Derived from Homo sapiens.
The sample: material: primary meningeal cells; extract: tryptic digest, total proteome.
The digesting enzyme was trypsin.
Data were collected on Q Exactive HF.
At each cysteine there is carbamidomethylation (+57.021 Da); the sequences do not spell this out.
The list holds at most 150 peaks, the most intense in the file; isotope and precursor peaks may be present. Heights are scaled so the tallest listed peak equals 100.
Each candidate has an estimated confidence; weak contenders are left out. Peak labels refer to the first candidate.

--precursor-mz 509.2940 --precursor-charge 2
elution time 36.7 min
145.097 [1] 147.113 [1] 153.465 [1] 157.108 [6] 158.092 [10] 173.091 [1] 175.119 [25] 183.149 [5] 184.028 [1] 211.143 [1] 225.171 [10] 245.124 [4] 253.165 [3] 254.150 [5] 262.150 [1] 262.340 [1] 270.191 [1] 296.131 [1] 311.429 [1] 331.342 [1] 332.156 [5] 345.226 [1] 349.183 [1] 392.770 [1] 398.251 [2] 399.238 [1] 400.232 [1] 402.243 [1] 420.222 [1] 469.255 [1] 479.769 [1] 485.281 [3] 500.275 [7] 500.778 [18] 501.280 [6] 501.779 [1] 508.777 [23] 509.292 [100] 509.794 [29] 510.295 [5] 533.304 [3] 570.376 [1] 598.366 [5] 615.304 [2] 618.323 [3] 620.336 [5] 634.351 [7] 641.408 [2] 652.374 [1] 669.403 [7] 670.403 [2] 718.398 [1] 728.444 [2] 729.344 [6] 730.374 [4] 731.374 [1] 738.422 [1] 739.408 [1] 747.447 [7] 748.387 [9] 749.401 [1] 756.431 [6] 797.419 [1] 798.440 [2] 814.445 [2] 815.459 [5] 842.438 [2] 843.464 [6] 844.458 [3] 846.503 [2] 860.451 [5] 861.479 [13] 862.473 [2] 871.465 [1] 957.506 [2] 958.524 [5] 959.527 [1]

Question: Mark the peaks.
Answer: 157.108 [y_1-H2O]; 158.092 [y_1-NH3]; 175.119 [y_1]; 245.124 [y_2-NH3]; 253.165 [b_2-NH3]; 262.150 [y_2]; 270.191 [b_2]; 332.156 [y_3-NH3]; 349.183 [y_3]; 398.251 [b_3]; 420.222 [y_4]; 485.281 [b_4]; 500.778 [parent-NH3^2]; 501.280 [parent-NH3^2+i]; 501.779 [parent-NH3^2+2i]; 509.292 [parent^2]; 509.794 [parent^2+i]; 510.295 [parent^2+2i]; 533.304 [y_5]; 598.366 [b_5]; 620.336 [y_6]; 641.408 [a_6]; 652.374 [b_6-NH3]; 669.403 [b_6]; 670.403 [b_6+i]; 728.444 [a_7]; 738.422 [b_7-H2O]; 739.408 [b_7-NH3]; 748.387 [y_7]; 756.431 [b_7]; 843.464 [b_8]; 861.479 [y_8]

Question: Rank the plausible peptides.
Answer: RIQSLASSR (near certain)

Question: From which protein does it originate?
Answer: Microtubule-actin cross-linking factor 1, isoforms 1/2/3/4/5 (MACF1, Q9UPN3), residues 1070 to 1078.

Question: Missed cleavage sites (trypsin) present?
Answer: The count is 1, after R1.